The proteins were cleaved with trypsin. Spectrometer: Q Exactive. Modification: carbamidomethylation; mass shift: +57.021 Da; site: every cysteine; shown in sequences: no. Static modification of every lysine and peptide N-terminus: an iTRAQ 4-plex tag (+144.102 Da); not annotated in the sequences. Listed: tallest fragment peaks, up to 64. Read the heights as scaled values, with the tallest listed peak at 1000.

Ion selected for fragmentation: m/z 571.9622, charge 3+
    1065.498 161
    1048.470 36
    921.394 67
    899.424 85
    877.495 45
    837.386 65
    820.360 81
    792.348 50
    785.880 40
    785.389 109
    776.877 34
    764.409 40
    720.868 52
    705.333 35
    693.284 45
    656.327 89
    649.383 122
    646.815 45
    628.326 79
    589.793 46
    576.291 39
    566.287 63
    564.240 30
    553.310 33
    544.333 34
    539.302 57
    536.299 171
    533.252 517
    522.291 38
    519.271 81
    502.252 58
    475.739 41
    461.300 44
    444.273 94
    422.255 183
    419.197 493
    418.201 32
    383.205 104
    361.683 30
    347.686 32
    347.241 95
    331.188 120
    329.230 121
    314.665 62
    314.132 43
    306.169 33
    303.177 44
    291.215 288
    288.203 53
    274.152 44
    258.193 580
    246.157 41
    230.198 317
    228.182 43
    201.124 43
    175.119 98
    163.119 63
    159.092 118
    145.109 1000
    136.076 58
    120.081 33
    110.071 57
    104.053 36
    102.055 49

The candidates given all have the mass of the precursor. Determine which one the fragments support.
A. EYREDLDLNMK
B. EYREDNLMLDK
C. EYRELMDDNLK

Answer: A, EYREDLDLNMK.

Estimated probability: 99%
Peaks accounted for: 145.109 = tag ion; 533.252 = b7++; 419.197 = b5++; 291.215 = y1; 422.255 = y2; 536.299 = y3; 1065.498 = b7; 649.383 = y4; 519.271 = y3-NH3; 820.360 = b5-NH3; 837.386 = b5; 566.287 = precursor-NH3+++; 136.076 = imm. Y; 720.868 = y10++; 102.055 = imm. E; 589.793 = b8++; 877.495 = y6; 646.815 = b9++; 274.152 = b1; 475.739 = b6++; 246.157 = a1; 764.409 = y5; 576.291 = b3-NH3; 1048.470 = b7-NH3; 104.053 = imm. M; 705.333 = b4-NH3; 361.683 = b4++; 564.240 = int. YRED